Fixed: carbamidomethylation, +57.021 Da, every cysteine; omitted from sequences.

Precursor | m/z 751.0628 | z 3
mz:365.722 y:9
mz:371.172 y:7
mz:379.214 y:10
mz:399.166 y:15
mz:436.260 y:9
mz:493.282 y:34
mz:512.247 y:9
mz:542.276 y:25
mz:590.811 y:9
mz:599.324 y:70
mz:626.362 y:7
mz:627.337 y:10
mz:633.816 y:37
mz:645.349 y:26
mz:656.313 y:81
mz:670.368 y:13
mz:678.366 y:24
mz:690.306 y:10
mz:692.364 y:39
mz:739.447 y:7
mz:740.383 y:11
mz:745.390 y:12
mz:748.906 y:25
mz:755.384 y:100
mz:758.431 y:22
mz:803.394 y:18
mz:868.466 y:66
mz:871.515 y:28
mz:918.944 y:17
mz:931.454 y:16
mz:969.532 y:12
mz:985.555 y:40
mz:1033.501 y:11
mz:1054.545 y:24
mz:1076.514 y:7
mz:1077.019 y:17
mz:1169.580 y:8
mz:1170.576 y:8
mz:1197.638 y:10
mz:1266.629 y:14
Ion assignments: {"y3 +FGR": 379.214, "y4 +Y": 542.276, "y5 +N": 656.313, "y6 +V": 755.384, "y7 +L": 868.466, "y8 +W": 1054.545, "y9 +D": 1169.580, "y10 +P": 1266.629, "y10(2+)": 633.816, "b6": 645.349, "b7 +L": 758.431, "b8 +L": 871.515, "b8(2+)": 436.260, "b9 +N": 985.555, "b9(2+)": 493.282, "b11 +PD": 1197.638, "b11(2+)": 599.324, "b12(2+) +W": 692.364, "b13(2+) +L": 748.906, "b6-H2O": 627.337, "b11-NH3(2+)": 590.811, "b13-NH3(2+)": 740.383, "p-NH3(3+)": 745.390, "PDW internal": 399.166, "PDWL internal": 512.247, "y9 13C": 1170.576}
Putative peptide: AVVHTHLLNPDWLVNYFGR (0.99)
Modifications: none; Precursor mass error: -1.4 ppm; Backbone bonds with an ion: 11 of 18; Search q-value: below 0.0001

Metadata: The sample material stems from Adineta vaga. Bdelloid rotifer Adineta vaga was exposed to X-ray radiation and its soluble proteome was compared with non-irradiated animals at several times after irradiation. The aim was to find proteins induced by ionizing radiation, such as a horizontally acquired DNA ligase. The sample: material: whole animal soluble protein extract. Protease: trypsin. Instrument of acquisition: timsTOF Pro.